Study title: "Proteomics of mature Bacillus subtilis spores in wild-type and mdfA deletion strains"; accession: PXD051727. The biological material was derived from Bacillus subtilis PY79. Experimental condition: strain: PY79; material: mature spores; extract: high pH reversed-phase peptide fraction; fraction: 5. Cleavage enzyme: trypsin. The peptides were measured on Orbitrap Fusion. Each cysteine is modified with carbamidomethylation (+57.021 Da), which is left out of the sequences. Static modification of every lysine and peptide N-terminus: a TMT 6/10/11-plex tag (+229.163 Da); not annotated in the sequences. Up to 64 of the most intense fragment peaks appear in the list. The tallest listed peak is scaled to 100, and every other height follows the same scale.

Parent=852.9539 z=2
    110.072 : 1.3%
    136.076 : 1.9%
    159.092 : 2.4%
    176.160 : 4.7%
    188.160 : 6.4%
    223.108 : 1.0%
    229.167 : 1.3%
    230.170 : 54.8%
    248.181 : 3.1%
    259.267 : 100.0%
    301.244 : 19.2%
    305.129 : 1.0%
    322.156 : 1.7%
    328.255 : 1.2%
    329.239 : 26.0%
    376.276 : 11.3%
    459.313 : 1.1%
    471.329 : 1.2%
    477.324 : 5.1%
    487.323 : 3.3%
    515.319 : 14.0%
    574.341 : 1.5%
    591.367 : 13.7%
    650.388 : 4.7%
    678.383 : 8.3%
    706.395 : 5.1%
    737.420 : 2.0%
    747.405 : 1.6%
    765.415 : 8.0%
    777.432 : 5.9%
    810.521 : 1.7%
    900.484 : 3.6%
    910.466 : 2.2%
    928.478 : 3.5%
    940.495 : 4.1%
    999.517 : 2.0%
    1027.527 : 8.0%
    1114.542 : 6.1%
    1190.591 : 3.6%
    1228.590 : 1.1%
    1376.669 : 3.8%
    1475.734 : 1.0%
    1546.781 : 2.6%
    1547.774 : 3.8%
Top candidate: VWYSYADNTK
Chance of being right: 99%
Runners-up: none close
Modified residues: only the fixed ones; Error: +0.5 ppm; Matched intensity: 63%; Protein: Spore coat protein E (cotE, P14016); Location: 64-73; Taxon: Bacillus subtilis
Labelled peaks:
230.17 → cleaved tag
329.24 → b1
301.24 → a1
515.32 → b2
591.37 → y3
376.28 → y1
678.38 → b3
765.42 → b4
1027.53 → y7
1114.54 → b7
777.43 → y5
706.40 → y4
477.32 → y2
650.39 → a3
940.50 → y6
1376.67 → y9
1190.59 → y8
900.48 → a5
928.48 → b5
487.32 → a2
159.09 → imm W
910.47 → b5-H2O
999.52 → b6
737.42 → a4
136.08 → imm Y
747.41 → b4-H2O
574.34 → y3-NH3
1228.59 → b8
459.31 → y2-H2O